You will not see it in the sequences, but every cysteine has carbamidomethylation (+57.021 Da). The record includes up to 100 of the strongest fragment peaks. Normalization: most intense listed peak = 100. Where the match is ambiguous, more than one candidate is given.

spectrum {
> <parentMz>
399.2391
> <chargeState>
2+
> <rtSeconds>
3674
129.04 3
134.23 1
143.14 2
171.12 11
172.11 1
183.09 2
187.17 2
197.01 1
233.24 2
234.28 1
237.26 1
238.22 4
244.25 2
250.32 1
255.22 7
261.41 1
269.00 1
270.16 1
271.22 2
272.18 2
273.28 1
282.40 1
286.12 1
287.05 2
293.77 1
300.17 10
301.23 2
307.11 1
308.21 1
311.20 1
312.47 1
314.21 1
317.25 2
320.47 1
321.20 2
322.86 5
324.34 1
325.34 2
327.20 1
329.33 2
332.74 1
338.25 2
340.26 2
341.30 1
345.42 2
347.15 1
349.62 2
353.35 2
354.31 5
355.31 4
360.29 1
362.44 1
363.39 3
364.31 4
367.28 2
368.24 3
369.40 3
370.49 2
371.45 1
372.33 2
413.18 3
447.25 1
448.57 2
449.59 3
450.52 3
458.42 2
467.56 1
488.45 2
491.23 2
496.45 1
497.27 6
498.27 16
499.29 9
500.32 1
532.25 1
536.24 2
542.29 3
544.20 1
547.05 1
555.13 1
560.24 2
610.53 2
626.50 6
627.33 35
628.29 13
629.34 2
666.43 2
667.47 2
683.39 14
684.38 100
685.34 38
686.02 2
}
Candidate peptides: {"IGELFSK(+4)": "secure"}
Elemental formula: C37H56[2H]4N8O11
Calculated mass: 796.4633 Da
Share of listed intensity explained: 59%
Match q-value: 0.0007
Protein match: DNA-dependent protein kinase catalytic subunit (PRKDC, P78527)
Residues: 149-155
Organism: Homo sapiens
Fragment matches:
684.38  y6
685.34  y6 iso1
627.33  y5
498.27  y4
628.29  y5 iso1
171.12  b2
300.17  b3
238.22  y2
542.29  b5-H2O
368.24  y3-NH3
413.18  b4
560.24  b5
666.43  y6-H2O
367.28  y3-H2O

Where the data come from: The analysed material came from Homo sapiens. The sample: strain: RPE-1; material: cell lysate; extract: GFP nanotrap immunoprecipitation; silac channels: GFP (light), GFP-SNX3 (medium), GFP-SNX12 (heavy). Proteolytic enzyme: trypsin. Mass spectrometer LTQ Orbitrap Velos, fragmentation CID. Fragment m/z values are accurate only to about 0.5.